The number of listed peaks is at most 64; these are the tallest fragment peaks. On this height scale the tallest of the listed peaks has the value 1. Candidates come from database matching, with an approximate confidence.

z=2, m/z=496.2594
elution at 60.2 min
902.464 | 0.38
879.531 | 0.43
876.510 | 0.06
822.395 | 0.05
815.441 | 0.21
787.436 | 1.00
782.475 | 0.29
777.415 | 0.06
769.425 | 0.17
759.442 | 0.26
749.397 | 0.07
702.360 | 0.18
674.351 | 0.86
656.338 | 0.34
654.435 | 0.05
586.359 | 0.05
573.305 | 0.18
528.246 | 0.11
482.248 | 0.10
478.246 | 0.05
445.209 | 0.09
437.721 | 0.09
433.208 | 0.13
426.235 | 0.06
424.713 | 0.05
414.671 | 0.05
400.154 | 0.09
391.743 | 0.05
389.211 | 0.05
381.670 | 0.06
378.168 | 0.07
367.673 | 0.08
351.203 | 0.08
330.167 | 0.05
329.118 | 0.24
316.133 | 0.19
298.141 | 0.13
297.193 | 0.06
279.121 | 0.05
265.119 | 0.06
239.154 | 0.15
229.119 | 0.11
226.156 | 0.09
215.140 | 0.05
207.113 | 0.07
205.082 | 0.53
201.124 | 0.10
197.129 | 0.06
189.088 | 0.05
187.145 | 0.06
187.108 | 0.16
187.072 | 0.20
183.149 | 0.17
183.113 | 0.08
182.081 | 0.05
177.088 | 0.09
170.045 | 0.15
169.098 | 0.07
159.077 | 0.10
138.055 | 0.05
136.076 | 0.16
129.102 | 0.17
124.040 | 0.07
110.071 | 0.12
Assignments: 205.08: y2+ | 226.16: b2+ | 297.19: b3+ | 426.24: b4+ | 573.31: b5+ | 674.35: b6+ | 787.44: b7+ | 902.46: b8+ | 187.07: y2-H2O+ | 656.34: b6-H2O+ | 769.43: b7-H2O+ | 759.44: a7+ | 169.10: internal PA | 187.15: internal TI-CO | 197.13: internal TI-H2O | 201.12: internal ID-CO | 215.14: internal TI | 229.12: internal ID | 298.14: internal PAE | 330.17: internal TID | 378.17: internal EFT | 445.21: internal PAEF
Proposed peptide: KPAEFTIDA
Certainty: high
PTMs: none
Intensity explained: 52%
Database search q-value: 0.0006
Source protein: Filamin-C (FLNC, Q14315)
Location: 686-694
Precursor neutral mass: 990.504 Da

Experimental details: Derived from Homo sapiens. Sample conditions: material: primary tumor tissue (colon); clinical group: colorectal adenocarcinoma; extract: HLA class I peptides (W6/32 immunoprecipitation). Keep in mind that nobody digested this sample with a protease before measuring it. Instrument used: Orbitrap Ascend.